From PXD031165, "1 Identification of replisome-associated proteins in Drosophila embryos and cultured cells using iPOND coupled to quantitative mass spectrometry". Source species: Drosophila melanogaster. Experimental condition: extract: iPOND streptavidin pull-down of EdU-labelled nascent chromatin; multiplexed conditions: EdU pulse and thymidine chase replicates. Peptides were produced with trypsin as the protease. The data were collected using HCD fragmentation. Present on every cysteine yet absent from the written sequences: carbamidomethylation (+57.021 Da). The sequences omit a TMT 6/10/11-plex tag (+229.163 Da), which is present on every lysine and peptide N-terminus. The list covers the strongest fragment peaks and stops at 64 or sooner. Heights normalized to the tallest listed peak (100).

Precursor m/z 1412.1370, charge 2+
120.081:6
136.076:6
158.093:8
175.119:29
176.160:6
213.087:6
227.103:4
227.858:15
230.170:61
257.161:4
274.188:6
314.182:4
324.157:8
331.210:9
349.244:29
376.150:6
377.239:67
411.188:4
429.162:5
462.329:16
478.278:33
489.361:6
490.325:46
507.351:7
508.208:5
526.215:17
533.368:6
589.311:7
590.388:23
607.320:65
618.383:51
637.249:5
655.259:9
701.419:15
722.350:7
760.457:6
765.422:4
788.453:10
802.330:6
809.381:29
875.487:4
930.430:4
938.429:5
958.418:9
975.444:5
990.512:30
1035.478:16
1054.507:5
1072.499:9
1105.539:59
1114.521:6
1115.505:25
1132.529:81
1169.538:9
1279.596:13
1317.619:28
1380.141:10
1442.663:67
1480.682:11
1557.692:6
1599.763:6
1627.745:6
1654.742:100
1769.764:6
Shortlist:
#1 FLQM[+15.9949]SSDDPDYFPPESDEFGVR [secure]
Intensity explained: 92% | Backbone bonds with an ion: 19 of 21 | Protein's organism: Drosophila melanogaster
Marked peaks:
175.12,y1
274.19,y2
331.21,y3
478.28,y4
607.32,y5
722.35,y6
809.38,y7
938.43,y8
1035.48,y9
1132.53,y10
1279.60,y11
1442.66,y12
1557.69,y13
1654.74,y14
1769.76,y15
377.24,b1
490.33,b2
618.38,b3
765.42,b4
1054.51,b7
1169.54,b8
158.09,y1-NH3
257.16,y2-NH3
314.18,y3-NH3
589.31,y5-H2O
1114.52,y10-H2O
1115.51,y10-NH3
701.42,b4-CH4SO
788.45,b5-CH4SO
875.49,b6-CH4SO
990.51,b7-CH4SO
1105.54,b8-CH4SO
1317.62,b10-CH4SO
1480.68,b11-CH4SO
1627.75,b12-CH4SO
349.24,a1
462.33,a2
590.39,a3
1380.14,parent-CH4SO^2
213.09,internal-DP
227.10,internal-PE
324.16,internal-PPE
376.15,internal-PDY
411.19,internal-PPES
429.16,internal-PESD
526.22,internal-PPESD
655.26,internal-PPESDE
120.08,imm(F)
136.08,imm(Y)
230.17,whole tag